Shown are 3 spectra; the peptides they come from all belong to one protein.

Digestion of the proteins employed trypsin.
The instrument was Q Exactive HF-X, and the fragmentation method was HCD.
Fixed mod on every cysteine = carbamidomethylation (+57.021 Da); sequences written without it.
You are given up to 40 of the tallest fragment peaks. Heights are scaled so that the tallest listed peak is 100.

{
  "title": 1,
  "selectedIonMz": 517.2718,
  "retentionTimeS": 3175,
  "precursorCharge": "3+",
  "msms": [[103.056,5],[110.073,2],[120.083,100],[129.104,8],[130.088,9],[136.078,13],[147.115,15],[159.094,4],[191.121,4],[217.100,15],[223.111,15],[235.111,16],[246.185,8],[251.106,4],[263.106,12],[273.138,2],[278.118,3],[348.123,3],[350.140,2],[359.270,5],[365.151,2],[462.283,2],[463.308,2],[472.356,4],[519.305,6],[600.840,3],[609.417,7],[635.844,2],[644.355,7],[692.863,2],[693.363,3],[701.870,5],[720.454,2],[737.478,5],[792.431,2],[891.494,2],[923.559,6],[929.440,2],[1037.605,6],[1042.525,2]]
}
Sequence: FDSYNWQHLLVK, 0.99
Assignments: 110.073 (imm. H); 120.083 (imm. F); 129.104 (y1-H2O); 130.088 (y1-NH3); 136.078 (imm. Y); 147.115 (y1); 159.094 (imm. W); 223.111 (int(SY-CO)); 235.111 (a2); 246.185 (y2); 251.106 (int(SY)); 263.106 (b2); 278.118 (int(YN)); 350.140 (b3); 359.270 (y3); 365.151 (int(SYN)); 462.283 (y7++); 463.308 (int(HLLV)); 472.356 (y4); 519.305 (y8++); 600.840 (y9++); 609.417 (y5); 635.844 (y10-NH3++); 644.355 (y10++); 692.863 (y11-H2O++); 693.363 (y11-NH3++); 701.870 (y11++); 720.454 (y6-NH3); 737.478 (y6); 923.559 (y7); 1037.605 (y8)

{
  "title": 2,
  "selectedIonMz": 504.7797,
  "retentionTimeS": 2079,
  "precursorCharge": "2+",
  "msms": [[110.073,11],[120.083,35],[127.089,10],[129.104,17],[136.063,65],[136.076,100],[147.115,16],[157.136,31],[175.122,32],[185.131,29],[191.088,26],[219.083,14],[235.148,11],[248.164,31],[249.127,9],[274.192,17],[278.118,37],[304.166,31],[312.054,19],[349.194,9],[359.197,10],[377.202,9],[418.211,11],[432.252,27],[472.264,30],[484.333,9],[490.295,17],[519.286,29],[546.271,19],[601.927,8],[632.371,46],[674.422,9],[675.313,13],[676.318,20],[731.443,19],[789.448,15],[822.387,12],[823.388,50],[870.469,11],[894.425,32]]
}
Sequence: GGYVISPSTK, 0.99
Assignments: 129.104 (y1-H2O); 136.076 (imm. Y); 147.115 (y1); 248.164 (y2); 278.118 (b3); 432.252 (y4); 472.264 (b5-H2O); 519.286 (y5); 632.371 (y6); 731.443 (y7)
Apparently also in the isolation window: IAFEQAGDR, 2+, precursor 503.76. Ions: 175.122 (y1); 185.131 (b2); 418.211 (y4); 546.271 (y5); 675.313 (y6); 822.387 (y7)

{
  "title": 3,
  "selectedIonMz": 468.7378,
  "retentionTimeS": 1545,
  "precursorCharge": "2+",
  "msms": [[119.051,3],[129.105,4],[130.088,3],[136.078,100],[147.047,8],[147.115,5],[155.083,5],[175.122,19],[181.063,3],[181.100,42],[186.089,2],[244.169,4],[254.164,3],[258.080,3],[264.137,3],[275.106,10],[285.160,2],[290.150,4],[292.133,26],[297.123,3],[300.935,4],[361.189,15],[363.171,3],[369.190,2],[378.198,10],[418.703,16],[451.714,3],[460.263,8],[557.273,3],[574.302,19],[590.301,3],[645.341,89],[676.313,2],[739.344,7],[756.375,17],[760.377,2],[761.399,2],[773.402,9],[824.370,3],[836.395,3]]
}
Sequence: YQANVADR, 0.99
Assignments: 136.078 (imm. Y); 175.122 (y1); 186.089 (int(AN)); 264.137 (a2); 275.106 (b2-NH3); 285.160 (int(ANV)); 290.150 (y2); 292.133 (b2); 361.189 (y3); 363.171 (b3); 378.198 (y7-H2O++); 460.263 (y4); 557.273 (y5-NH3); 574.302 (y5); 645.341 (y6); 756.375 (y7-NH3); 773.402 (y7)

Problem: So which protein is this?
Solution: Transketolase (tkt, A0A1D2K664, Brochothrix thermosphacta).

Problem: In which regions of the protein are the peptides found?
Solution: FDSYNWQHLLVK (207-218), YQANVADR (295-302), GGYVISPSTK (539-548).

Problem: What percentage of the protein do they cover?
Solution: The peptides include 30 of the 663 residues of the protein (5%).